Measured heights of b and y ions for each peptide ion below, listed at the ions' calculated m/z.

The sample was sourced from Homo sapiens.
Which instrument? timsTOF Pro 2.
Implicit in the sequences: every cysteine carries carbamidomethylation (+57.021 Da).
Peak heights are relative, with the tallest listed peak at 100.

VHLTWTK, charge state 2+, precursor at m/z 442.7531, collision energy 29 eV
237.135: 100 <b2>
248.160: 79 <y2>
451.266: 79 <b4>
434.240: 77 <y3>
350.219: 66 <b3>
648.372: 63 <y5>
535.287: 61 <y4>
637.346: 46 <b5>
785.430: 38 <y6>

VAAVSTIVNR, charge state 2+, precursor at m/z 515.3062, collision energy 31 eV
788.462: 100 <y7>
859.500: 97 <y8>
602.362: 93 <y5>
689.394: 85 <y6>
930.537: 62 <y9>
242.150: 61 <b3>
501.314: 49 <y4>
289.162: 48 <y2>
341.218: 42 <b4>
388.230: 32 <y3>
642.382: 29 <b7>

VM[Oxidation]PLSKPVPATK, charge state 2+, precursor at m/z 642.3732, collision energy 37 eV
612.372: 100 <y6>
416.250: 79 <y4>
769.428: 76 <b7>
827.499: 64 <y8>
1037.635: 58 <y10>
247.111: 54 <b2>
248.160: 49 <y2>
740.466: 43 <y7>
868.496: 43 <b8>
672.375: 41 <b6>
1137.634: 37 <b11>
319.198: 29 <y3>
457.248: 18 <b4>
940.583: 7 <y9>

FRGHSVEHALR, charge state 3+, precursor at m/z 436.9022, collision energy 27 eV
625.342: 100 <y5>
724.410: 91 <y6>
406.225: 80 <y7^2+>
496.299: 69 <y4>
407.204: 69 <b7^2+>
359.240: 68 <y3>
811.442: 62 <y7>
813.400: 60 <b7>
248.653: 55 <y4^2+>
511.252: 55 <b9^2+>
585.289: 52 <b5>
293.148: 50 <b5^2+>
498.257: 42 <b4>
304.177: 38 <b2>
684.358: 34 <b6>
475.733: 33 <b8^2+>

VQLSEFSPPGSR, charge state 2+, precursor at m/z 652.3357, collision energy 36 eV
963.453: 100 <y9>
600.310: 96 <y6>
228.134: 73 <b2>
1042.520: 71 <b10>
428.250: 61 <b4>
876.421: 57 <y8>
341.218: 47 <b3>
513.278: 25 <y5>
1076.537: 10 <y10>

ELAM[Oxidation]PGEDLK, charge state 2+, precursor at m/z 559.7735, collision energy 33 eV
561.288: 100 <y5>
658.341: 80 <y6>
859.350: 44 <b8>
260.197: 38 <y2>
314.171: 34 <b3>
876.413: 31 <y8>
461.206: 28 <b4>
805.376: 25 <y7>
504.266: 15 <y4>
972.434: 10 <b9>
989.497: 4 <y9>

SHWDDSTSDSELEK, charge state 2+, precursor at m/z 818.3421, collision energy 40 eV
1411.586: 100 <y12>
518.282: 85 <y4>
605.314: 71 <y5>
225.098: 62 <b2>
389.239: 52 <y3>
1225.507: 49 <y11>
995.453: 35 <y9>
411.178: 30 <b3>

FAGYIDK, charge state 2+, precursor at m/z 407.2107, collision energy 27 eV
666.346: 100 <y6>
595.309: 58 <y5>
262.140: 43 <y2>
375.224: 34 <y3>
538.287: 27 <y4>
219.113: 25 <b2>

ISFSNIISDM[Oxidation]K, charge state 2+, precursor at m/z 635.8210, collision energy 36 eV
977.494: 100 <b9>
496.207: 95 <y4>
1157.551: 92 <y10>
609.291: 82 <y5>
294.148: 76 <y2>
722.375: 76 <y6>
1070.519: 75 <y9>
409.175: 71 <y3>
923.450: 60 <y8>
775.435: 59 <b7>
662.351: 39 <b6>
836.418: 10 <y7>
1124.529: 10 <b10>

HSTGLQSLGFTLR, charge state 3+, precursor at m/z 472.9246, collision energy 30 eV
593.341: 100 <y5>
496.251: 96 <b5>
536.319: 86 <y4>
706.425: 78 <y6>
793.457: 78 <y7>
624.310: 76 <b6>
881.448: 67 <b9>
711.342: 11 <b7>